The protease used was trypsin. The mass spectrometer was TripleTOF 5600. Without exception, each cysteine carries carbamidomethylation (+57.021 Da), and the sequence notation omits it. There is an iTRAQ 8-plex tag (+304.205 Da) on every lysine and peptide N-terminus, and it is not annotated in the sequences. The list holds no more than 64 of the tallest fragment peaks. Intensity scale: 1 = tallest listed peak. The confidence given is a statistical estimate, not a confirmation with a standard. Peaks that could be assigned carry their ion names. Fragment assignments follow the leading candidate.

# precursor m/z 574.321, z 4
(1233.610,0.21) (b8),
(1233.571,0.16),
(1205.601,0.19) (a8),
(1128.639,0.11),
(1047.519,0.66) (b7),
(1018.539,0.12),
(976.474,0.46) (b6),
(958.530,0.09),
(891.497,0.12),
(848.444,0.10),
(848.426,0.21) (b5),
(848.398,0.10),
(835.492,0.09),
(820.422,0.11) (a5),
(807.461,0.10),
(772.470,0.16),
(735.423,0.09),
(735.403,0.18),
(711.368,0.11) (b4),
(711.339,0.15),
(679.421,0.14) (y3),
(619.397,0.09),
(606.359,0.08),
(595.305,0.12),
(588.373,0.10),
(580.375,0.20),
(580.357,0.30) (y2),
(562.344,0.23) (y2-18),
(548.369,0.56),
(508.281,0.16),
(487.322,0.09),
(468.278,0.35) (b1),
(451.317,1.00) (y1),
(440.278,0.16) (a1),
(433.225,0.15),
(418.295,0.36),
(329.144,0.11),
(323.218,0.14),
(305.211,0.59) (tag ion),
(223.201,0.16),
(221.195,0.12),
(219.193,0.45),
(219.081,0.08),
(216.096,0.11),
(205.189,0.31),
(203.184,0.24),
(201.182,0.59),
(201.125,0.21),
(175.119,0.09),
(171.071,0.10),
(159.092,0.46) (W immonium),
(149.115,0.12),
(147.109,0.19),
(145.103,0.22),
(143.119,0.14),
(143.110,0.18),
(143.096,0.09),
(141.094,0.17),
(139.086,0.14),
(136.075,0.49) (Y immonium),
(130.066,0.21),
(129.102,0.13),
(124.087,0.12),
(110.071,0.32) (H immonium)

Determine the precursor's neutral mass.
It comes to 2293.255 Da, via (m/z − 1.00728) × 4.

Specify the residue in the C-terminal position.
K, that is, lysine.

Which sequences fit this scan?
YGEGHQAWIVGIVEK - 99%

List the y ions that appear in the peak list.
y1, y2 and y3.